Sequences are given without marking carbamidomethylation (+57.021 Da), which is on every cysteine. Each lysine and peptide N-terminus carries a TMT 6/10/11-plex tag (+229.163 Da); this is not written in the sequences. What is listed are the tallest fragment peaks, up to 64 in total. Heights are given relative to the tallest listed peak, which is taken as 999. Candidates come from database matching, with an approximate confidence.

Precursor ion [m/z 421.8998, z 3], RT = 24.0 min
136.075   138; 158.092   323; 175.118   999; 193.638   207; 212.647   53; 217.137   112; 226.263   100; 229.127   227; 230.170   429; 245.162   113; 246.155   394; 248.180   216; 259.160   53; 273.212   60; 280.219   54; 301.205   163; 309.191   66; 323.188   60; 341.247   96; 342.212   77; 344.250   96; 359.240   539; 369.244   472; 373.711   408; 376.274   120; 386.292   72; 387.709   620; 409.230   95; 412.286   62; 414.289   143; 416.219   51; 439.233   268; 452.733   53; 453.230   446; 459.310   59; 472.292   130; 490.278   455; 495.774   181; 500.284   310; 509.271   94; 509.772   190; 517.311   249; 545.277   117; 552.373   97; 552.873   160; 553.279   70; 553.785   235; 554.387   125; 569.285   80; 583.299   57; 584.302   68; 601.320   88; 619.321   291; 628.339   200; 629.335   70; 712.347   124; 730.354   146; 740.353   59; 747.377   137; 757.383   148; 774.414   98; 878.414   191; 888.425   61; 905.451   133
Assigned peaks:
y1+	175.118
y2+	246.155
y3+	359.240
y4+	490.278
y5+	619.321
y6+	747.377
y7+	878.414
b1++	193.638
b2+	517.311
b2++	259.160
b3++	323.188
b4+	774.414
b4++	387.709
b5+	905.451
b5++	453.230
b6++	509.772
y1-NH3+	158.092
y2-NH3+	229.127
y3-NH3+	342.212
y6-NH3+	730.354
b2-NH3+	500.284
b3-NH3+	628.339
b4-NH3+	757.383
b5-NH3+	888.425
p-NH3+++	416.219
whole tag	230.170
Suggested sequence: RMQEMIAR
Posterior probability: 0.99
Elemental formula: C49[13C]4H95N16[15N]O14S2
Theoretical neutral mass: 1262.6790 Da
Explained intensity: 60%
Backbone bonds with an ion: 7 of 7
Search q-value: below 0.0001
Protein's organism: Homo sapiens
Observed mass: 1262.678 Da

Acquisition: The sample comes from Homo sapiens. Cell pellets lysed in SDT buffer, FASP trypsin digestion, TMT 6-plex labelling, high-pH reverse-phase fractionation, nanoLC C18 separation, Orbitrap data-dependent top10 HCD acquisition in positive mode. The sample: strain: SaOS-2; material: osteosarcoma cells; tmt mix: MST4 overexpression and empty vector control, three replicates each. Enzyme used for proteolysis: trypsin. These are HCD spectra acquired on Orbitrap Fusion.